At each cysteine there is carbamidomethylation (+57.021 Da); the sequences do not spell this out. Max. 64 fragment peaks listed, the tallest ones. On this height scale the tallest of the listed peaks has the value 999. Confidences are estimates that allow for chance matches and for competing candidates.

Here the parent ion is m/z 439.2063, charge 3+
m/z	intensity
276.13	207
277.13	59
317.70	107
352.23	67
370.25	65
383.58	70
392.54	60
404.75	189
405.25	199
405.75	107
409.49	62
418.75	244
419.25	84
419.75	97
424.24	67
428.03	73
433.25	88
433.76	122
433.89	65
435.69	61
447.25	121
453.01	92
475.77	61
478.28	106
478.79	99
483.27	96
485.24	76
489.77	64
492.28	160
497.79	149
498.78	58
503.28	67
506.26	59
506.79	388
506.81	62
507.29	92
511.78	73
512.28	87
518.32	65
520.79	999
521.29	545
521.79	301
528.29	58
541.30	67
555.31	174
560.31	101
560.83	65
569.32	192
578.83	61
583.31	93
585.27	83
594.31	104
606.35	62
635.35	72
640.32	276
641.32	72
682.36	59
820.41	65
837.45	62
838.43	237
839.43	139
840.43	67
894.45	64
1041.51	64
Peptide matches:
1) TTKDHGPVFGPC: confident
Mods: only the fixed ones
Formula: C57H86N16O18S
Monoisotopic mass: 1314.6027 Da
Mass error: -4.3 ppm
Share of listed intensity explained: 34%
Bonds covered: 7 of 11
From protein: Retinaldehyde-binding protein 1 (RLBP1, P12271)
Protein positions: 26-37
Taxon: Homo sapiens
Precursor neutral mass: 1314.597 Da
Stretches of unproven order: T1-D4, P7-V8
Fragment annotation: {"276.13": "y2", "418.75": "b8(2+)", "433.25": "p-18(3+)", "435.69": "y8(2+)", "483.27": "b9-18(2+)", "492.28": "b9(2+)", "520.79": "b10(2+)", "555.31": "a5", "560.31": "b11-18(2+)", "569.32": "b11(2+)", "583.31": "b5", "640.32": "b6", "641.32": "b6 iso1"}

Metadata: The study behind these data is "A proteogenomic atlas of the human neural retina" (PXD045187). The sample under study is from Homo sapiens. Proteins were proteolysed with chymotrypsin. What were the spectra measured on? timsTOF Pro 2. Low-resolution MS/MS; allow 0.5 m/z on fragment masses.